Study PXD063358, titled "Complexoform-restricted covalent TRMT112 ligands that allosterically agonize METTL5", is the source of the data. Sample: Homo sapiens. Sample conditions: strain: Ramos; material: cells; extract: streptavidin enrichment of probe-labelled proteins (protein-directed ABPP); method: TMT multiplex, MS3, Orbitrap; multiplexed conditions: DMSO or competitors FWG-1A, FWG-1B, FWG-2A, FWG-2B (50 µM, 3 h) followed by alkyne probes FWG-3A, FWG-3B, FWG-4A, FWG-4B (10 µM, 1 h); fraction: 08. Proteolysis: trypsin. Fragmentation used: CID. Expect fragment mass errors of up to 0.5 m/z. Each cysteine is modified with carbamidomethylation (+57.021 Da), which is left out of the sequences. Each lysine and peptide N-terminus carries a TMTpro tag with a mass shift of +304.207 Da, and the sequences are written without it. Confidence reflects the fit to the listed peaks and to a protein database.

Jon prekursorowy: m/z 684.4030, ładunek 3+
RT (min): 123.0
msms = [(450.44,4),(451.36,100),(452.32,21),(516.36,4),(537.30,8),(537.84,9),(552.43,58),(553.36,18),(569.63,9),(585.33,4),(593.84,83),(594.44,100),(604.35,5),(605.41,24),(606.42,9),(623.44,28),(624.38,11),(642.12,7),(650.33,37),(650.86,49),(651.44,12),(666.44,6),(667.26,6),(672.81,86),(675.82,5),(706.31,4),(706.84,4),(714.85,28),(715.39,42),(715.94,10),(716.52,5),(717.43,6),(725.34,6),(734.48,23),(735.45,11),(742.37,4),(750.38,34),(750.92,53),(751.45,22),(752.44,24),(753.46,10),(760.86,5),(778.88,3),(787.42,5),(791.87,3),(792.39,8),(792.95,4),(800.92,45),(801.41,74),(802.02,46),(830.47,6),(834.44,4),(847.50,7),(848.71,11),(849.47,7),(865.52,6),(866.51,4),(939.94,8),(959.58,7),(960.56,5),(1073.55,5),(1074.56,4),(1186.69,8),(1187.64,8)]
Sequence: ANLNLENLLEATK
Chance of being right: 0.99
Molecular formula: C78[13C]14H157N19[15N]4O28
Precursor mass error: -2.3 ppm
Intensity explained: 55%
From protein: Kinesin-like protein KIF15 (KIF15, Q9NS87)
Protein's organism: Homo sapiens
Measured neutral mass: 2050.187 Da
Assignments: {"451.36": "y1", "452.32": "y1 13C", "537.30": "b7^2", "552.43": "y2", "553.36": "y2 13C", "593.84": "b8^2", "605.41": "y3-18", "606.42": "y3-18 13C", "623.44": "y3", "624.38": "y3 13C", "650.86": "b9^2", "715.39": "b10^2", "717.43": "b4", "734.48": "y4-18", "735.45": "y4-18 13C", "750.92": "b11^2", "752.44": "y4", "753.46": "y4 13C", "801.41": "b12^2", "830.47": "b5", "847.50": "y5-18", "865.52": "y5", "866.51": "y5 13C", "959.58": "b6", "960.56": "b6 13C", "1073.55": "b7", "1074.56": "b7 13C", "1186.69": "b8"}